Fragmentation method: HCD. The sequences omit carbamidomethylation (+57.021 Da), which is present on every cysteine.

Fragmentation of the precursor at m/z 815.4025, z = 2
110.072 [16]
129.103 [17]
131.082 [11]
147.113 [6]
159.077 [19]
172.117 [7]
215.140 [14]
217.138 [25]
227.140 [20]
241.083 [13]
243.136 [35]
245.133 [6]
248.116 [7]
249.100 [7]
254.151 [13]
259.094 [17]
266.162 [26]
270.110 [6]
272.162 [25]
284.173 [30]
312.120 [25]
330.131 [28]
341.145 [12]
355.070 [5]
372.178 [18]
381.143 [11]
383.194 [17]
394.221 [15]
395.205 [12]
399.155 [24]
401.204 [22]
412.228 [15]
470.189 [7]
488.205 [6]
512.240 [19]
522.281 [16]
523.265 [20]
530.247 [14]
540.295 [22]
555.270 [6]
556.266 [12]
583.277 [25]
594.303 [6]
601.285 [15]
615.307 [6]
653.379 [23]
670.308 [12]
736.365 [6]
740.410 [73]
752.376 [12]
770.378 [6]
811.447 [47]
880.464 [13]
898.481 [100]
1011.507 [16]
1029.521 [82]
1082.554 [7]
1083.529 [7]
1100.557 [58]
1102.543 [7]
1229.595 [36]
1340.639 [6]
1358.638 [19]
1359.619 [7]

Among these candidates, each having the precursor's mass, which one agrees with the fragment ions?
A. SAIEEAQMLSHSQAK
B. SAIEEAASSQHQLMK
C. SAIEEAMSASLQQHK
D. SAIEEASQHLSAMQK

Candidate C. Matches among the b and y ions: 12 for A, 12 for B, 19 for C and 12 for D.

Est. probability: 0.99
Annotated peaks: 147.11 [y(1)] | 284.17 [y(2)] | 412.23 [y(3)] | 540.30 [y(4)] | 653.38 [y(5)] | 740.41 [y(6)] | 811.45 [y(7)] | 898.48 [y(8)] | 1029.52 [y(9)] | 1100.56 [y(10)] | 1229.60 [y(11)] | 615.31 [y(11)++] | 1358.64 [y(12)] | 736.37 [y(13)++] | 159.08 [b(2)] | 272.16 [b(3)] | 401.20 [b(4)] | 530.25 [b(5)] | 601.29 [b(6)] | 129.10 [y(1)-H2O] | 266.16 [y(2)-H2O] | 394.22 [y(3)-H2O] | 395.21 [y(3)-NH3] | 522.28 [y(4)-H2O] | 523.27 [y(4)-NH3] | 880.46 [y(8)-H2O] | 1011.51 [y(9)-H2O] | 1082.55 [y(10)-H2O] | 1083.53 [y(10)-NH3] | 1340.64 [y(12)-H2O] | 254.15 [b(3)-H2O] | 383.19 [b(4)-H2O] | 512.24 [b(5)-H2O] | 583.28 [b(6)-H2O] | 131.08 [a(2)] | 215.14 [int(IE-CO)] | 241.08 [int(EE-H2O)] | 243.14 [int(IE)] | 259.09 [int(EE)] | 312.12 [int(EEA-H2O)] | 330.13 [int(EEA)] | 372.18 [int(IEE)] | 110.07 [imm(H)]